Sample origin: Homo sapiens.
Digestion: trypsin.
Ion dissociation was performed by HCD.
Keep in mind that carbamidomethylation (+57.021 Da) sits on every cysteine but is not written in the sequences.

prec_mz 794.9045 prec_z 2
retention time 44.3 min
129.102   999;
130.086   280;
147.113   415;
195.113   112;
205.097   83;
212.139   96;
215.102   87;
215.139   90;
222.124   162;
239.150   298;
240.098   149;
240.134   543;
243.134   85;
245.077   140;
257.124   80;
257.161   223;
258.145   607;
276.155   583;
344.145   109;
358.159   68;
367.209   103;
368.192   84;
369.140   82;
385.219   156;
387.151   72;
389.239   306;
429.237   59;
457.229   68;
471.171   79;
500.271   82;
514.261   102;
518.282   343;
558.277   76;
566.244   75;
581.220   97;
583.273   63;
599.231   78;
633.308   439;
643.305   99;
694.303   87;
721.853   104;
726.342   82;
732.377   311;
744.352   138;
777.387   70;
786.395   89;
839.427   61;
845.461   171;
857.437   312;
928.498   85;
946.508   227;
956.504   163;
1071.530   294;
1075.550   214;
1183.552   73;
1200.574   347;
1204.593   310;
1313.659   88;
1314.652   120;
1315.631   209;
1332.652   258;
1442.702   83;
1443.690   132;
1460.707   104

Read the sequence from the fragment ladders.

The precursor appears at m/z 794.9045 with charge 2+; its neutral mass is 1587.794 Da.

Stepping through the y ions from the C-terminus, beginning from water plus a proton (19.018):
y1 147.113: +128.095 = K
y2 276.155: +129.042 = E
y3 389.239: +113.084 = L/I
y4 518.282: +129.043 = E
y5 633.308: +115.026 = D
y6 732.377: +99.069 = V
y7 845.461: +113.084 = L/I
y8 946.508: +101.047 = T
y9 1075.550: +129.042 = E
y10 1204.593: +129.043 = E
y11 1332.652: +128.059 = Q
y12 1460.707: +128.055 = Q
Going from the last y ion to the whole peptide (MH+): 128.09 = K

b ladder, read from the N-terminal end, beginning with a proton (1.007):
b2 257.161: +256.154 = perhaps K + Q (order unknown)
b3 385.219: +128.058 = Q
b4 514.261: +129.042 = E
b5 643.305: +129.044 = E
b6 744.352: +101.047 = T
b7 857.437: +113.085 = L/I
b8 956.504: +99.067 = V
b9 1071.530: +115.026 = D
b10 1200.574: +129.044 = E
b11 1313.659: +113.085 = L/I
b12 1442.702: +129.043 = E
What is left from the last b ion to MH+ less water: 128.09 = K

KQQEETLVDEIEK, calculated mass 1587.799 Da, is the peptide that was matched. The steps do not tell L from I, so the letters chosen there are not shown by the ladders.

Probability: 0.99
Assigned peaks: 129.102 [y(1)-H2O], 130.086 [y(1)-NH3], 147.113 [y(1)], 215.102 [VD internal], 215.139 [TL internal], 239.150 [b(2)-H2O], 240.134 [b(2)-NH3], 243.134 [EI internal], 245.077 [DE internal], 257.124 [QQ internal], 257.161 [b(2)], 258.145 [y(2)-H2O], 276.155 [y(2)], 344.145 [VDE internal], 358.159 [DEI internal], 367.209 [b(3)-H2O], 368.192 [b(3)-NH3], 369.140 [QEE-H2O internal], 385.219 [b(3)], 387.151 [QEE internal], 389.239 [y(3)], 429.237 [TLVD internal], 457.229 [LVDE internal], 500.271 [y(4)-H2O], 514.261 [b(4)], 518.282 [y(4)], 633.308 [y(5)], 643.305 [b(5)], 721.853 [b(12) 2+], 726.342 [b(6)-H2O], 732.377 [y(6)], 744.352 [b(6)], 786.395 [parent-NH3 2+], 839.427 [b(7)-H2O], 845.461 [y(7)], 857.437 [b(7)], 928.498 [y(8)-H2O], 946.508 [y(8)], 956.504 [b(8)], 1071.530 [b(9)], 1075.550 [y(9)], 1183.552 [b(10)-NH3], 1200.574 [b(10)], 1204.593 [y(10)], 1313.659 [b(11)], 1314.652 [y(11)-H2O], 1315.631 [y(11)-NH3], 1332.652 [y(11)], 1442.702 [b(12)], 1443.690 [y(12)-NH3], 1460.707 [y(12)]